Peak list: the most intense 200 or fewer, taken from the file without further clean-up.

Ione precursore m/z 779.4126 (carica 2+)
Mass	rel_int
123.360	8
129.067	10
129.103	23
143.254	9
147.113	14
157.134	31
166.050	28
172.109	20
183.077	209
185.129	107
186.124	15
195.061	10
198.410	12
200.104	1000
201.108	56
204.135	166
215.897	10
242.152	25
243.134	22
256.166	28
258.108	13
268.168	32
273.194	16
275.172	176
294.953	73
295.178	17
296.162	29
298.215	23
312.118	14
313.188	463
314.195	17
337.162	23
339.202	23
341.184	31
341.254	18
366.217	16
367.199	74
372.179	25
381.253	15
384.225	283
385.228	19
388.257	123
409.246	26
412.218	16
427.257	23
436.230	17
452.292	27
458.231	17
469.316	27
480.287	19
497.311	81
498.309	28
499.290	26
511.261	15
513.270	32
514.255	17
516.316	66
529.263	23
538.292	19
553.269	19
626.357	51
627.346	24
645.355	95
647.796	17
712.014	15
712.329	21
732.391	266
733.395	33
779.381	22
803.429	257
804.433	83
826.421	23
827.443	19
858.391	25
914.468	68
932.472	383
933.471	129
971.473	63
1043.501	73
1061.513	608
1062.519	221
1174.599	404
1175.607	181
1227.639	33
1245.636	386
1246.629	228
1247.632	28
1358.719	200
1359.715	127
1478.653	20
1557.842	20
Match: AQIALEEASQ(+0.98)QLAGK [confident, 98%]
Modified residues: deamidation on Q10
Molecular formula: C66H112N18O25
Theoretical neutral mass: 1556.8046 Da
Precursor mass error: +3.9 ppm
Intensity explained: 89%
Cleavages seen: 13 of 14
Protein match: Mitogen-activated protein kinase 6 (MAPK6, Q16659)
Species: Homo sapiens
Precursor neutral mass: 1556.811 Da
Order not fixed by the main ion series: A1-Q2
Matched peaks:
147.113,y1
204.135,y2
275.172,y3
388.257,y4
516.316,y5
645.355,y6
732.391,y7
803.429,y8
932.472,y9
1061.513,y10
1174.599,y11
1245.636,y12
1358.719,y13
200.104,b2
313.188,b3
384.225,b4
497.311,b5
626.357,b6
129.103,y1-H2O
186.124,y2-H2O
499.290,y5-NH3
914.468,y9-H2O
458.231,y9-NH3 2+
1043.501,y10-H2O
183.077,b2-NH3
295.178,b3-H2O
296.162,b3-NH3
366.217,b4-H2O
367.199,b4-NH3
480.287,b5-NH3
172.109,a2
469.316,a5
129.067,internal AG
157.134,internal IA-CO
185.129,internal IA
242.152,internal QI
243.134,internal LE
258.108,internal Q(+0.98)Q
298.215,internal IAL
372.179,internal LEE
427.257,internal IALE
201.108,b2 isotope
385.228,b4 isotope
498.309,b5 isotope
733.395,y7 isotope
804.433,y8 isotope
933.471,y9 isotope
1062.519,y10 isotope
1175.607,y11 isotope
1246.629,y12 isotope
1247.632,y12 2nd isotope
1359.715,y13 isotope

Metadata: Organism(s): Homo sapiens. The protease used was trypsin. MS2 fragmentation method: HCD.